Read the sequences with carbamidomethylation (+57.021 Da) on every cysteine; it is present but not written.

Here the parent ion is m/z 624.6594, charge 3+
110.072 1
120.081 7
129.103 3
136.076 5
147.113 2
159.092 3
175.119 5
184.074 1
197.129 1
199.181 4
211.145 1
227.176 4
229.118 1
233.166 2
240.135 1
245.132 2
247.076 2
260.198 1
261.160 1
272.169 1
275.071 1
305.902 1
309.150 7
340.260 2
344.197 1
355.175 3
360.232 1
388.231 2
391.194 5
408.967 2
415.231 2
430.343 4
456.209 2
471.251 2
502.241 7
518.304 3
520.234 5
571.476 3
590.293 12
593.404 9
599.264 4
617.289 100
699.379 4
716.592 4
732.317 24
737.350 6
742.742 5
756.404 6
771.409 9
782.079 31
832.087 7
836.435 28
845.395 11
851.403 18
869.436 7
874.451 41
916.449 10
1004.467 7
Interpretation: LLILDEATSALDPESER
ID confidence: almost certain
Calculated mass: 1870.9524 Da
Precursor error: +2.1 ppm
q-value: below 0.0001
From protein: ATP-binding cassette protein subfamily B member 1 (BN1205_074080, A0A0F7V2P0)
Position in protein: 1254-1270
Observed mass: 1870.956 Da
Residues whose order the peaks leave open: L4-T8, S9-A10, S15-E16
Labelled peaks: y1 at 175.119 | a2 at 199.181 | b2 at 227.176 | internal LD at 229.118 | y5 2+ at 309.150 | b3 at 340.260 | y3 at 391.194 | y9 2+ at 502.241 | y4 at 520.234 | y5 at 617.289 | y6 at 732.317 | y7 at 845.395

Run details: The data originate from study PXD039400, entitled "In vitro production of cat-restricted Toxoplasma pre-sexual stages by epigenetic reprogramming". Organisms in this study: Homo sapiens and Toxoplasma gondii RH. Experimental condition: strain: RH AP2XII-1 mAID / AP2XI-2 mAID; material: infected human foreskin fibroblast cells; genotype: AP2XII-1 and AP2XI-2 conditional double knockdown (auxin-inducible degron); treatment: indole-3-acetic acid (AP2 depletion); time: 48 h; medium: DMEM with 10% fetal bovine serum. Protein digestion was performed with trypsin. MS instrument: Q Exactive HF.